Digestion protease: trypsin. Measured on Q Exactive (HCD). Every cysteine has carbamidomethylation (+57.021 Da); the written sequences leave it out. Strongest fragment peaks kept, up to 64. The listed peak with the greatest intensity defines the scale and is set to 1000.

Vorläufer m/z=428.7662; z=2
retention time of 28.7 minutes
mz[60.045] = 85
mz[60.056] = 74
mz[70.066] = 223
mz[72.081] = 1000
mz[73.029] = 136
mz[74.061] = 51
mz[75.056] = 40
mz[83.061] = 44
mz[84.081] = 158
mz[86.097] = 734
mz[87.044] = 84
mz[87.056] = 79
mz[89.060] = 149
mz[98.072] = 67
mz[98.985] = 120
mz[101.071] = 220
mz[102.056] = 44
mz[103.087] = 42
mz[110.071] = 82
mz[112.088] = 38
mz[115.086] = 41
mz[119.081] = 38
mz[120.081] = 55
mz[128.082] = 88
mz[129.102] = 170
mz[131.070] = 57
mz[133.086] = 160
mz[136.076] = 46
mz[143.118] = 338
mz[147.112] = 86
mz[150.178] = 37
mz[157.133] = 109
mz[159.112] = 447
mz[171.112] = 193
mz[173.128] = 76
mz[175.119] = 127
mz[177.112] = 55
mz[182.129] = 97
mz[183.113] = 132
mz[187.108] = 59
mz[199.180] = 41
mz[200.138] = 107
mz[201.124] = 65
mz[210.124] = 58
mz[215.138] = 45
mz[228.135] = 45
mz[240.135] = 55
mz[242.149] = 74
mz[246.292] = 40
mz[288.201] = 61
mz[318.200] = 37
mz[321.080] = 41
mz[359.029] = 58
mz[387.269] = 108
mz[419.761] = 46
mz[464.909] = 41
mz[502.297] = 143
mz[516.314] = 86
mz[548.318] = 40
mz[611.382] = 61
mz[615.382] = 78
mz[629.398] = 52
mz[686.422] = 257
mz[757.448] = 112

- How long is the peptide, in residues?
  8 residues.

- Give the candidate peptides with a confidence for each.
  VAAIDVLR, very high

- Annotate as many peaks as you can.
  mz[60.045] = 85 unknown
mz[60.056] = 74 unknown
mz[70.066] = 223 unknown
mz[72.081] = 1000 imm. V
mz[73.029] = 136 unknown
mz[74.061] = 51 unknown
mz[75.056] = 40 unknown
mz[83.061] = 44 unknown
mz[84.081] = 158 unknown
mz[86.097] = 734 imm. L/I
mz[87.044] = 84 unknown
mz[87.056] = 79 unknown
mz[89.060] = 149 unknown
mz[98.072] = 67 unknown
mz[98.985] = 120 unknown
mz[101.071] = 220 unknown
mz[102.056] = 44 unknown
mz[103.087] = 42 unknown
mz[110.071] = 82 unknown
mz[112.088] = 38 imm. R-NH3
mz[115.086] = 41 unknown
mz[119.081] = 38 unknown
mz[120.081] = 55 unknown
mz[128.082] = 88 unknown
mz[129.102] = 170 unknown
mz[131.070] = 57 unknown
mz[133.086] = 160 unknown
mz[136.076] = 46 unknown
mz[143.118] = 338 a2
mz[147.112] = 86 unknown
mz[150.178] = 37 unknown
mz[157.133] = 109 unknown
mz[159.112] = 447 unknown
mz[171.112] = 193 b2
mz[173.128] = 76 unknown
mz[175.119] = 127 y1
mz[177.112] = 55 unknown
mz[182.129] = 97 unknown
mz[183.113] = 132 unknown
mz[187.108] = 59 unknown
mz[199.180] = 41 unknown
mz[200.138] = 107 unknown
mz[201.124] = 65 unknown
mz[210.124] = 58 unknown
mz[215.138] = 45 unknown
mz[228.135] = 45 unknown
mz[240.135] = 55 unknown
mz[242.149] = 74 b3
mz[246.292] = 40 unknown
mz[288.201] = 61 y2
mz[318.200] = 37 unknown
mz[321.080] = 41 unknown
mz[359.029] = 58 unknown
mz[387.269] = 108 y3
mz[419.761] = 46 precursor-H2O²⁺
mz[464.909] = 41 unknown
mz[502.297] = 143 y4
mz[516.314] = 86 unknown
mz[548.318] = 40 unknown
mz[611.382] = 61 unknown
mz[615.382] = 78 y5
mz[629.398] = 52 unknown
mz[686.422] = 257 y6
mz[757.448] = 112 y7

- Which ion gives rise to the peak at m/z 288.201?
  mz=288.201; ion=y2; description=the last 2 residues (LR), charge 1+

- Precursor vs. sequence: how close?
  +0.1 ppm, based on a calculated m/z of 428.7662.

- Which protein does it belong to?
  Large ribosomal subunit protein bL19 (rplS, E6MEP2, Pseudoramibacter alactolyticus), residues 80 to 87.